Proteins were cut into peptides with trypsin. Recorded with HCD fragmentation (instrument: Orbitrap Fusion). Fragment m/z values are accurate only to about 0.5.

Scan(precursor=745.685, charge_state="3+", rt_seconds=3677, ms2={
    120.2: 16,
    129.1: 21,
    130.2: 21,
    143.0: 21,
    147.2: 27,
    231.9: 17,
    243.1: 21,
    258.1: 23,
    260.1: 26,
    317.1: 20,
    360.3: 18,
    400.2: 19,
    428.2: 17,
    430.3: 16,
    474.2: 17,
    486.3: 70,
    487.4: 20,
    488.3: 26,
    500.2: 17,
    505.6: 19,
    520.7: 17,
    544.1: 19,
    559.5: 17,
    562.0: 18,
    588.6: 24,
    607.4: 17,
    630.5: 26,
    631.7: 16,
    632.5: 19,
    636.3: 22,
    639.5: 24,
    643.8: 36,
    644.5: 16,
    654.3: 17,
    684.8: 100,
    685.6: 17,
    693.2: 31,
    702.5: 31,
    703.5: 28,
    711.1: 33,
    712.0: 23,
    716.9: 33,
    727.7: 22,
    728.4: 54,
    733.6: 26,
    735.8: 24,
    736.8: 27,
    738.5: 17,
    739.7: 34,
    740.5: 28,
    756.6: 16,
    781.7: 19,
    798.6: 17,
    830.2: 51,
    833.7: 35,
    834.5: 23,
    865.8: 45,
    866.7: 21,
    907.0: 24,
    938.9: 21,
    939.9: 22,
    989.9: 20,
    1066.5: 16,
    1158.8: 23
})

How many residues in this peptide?
It contains 22 residues.

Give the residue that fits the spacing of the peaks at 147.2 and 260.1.
The observed gap, 112.9, agrees with the residue mass of leucine or isoleucine (L/I), 113.1.

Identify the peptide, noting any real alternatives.
AADTFAM(ox)GSPGFGHDLSAPELK - 99%

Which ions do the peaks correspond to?
* 684.8 = y13++
* 486.3 = y4+
* 830.2 = y16++
* 865.8 = y17++
* 147.2 = y1+
* 488.3 = b5-H2O+
* 260.1 = y2+
* 258.1 = b3+
* 636.3 = y12++
* 143.0 = b2+
* 243.1 = y2-NH3+
* 129.1 = y1-H2O+
* 938.9 = y18++
* 989.9 = y19++
* 487.4 = y4+ iso1
* 505.6 = y9++
* 607.4 = y11++
* 120.2 = F immonium
* 1066.5 = y10+
* 756.6 = y15++
* 644.5 = y6+

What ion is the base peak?
m/z 684.8, ion y13++, the last 13 residues (PGFGHDLSAPELK), charge 2+.

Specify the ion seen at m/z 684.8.
m/z 684.8 is y13++: the last 13 residues (PGFGHDLSAPELK), charge 2+.

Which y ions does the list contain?
y1, y2, y4, y6, y9, y10, y11, y12, y13, y15, y16, y17, y18 and y19.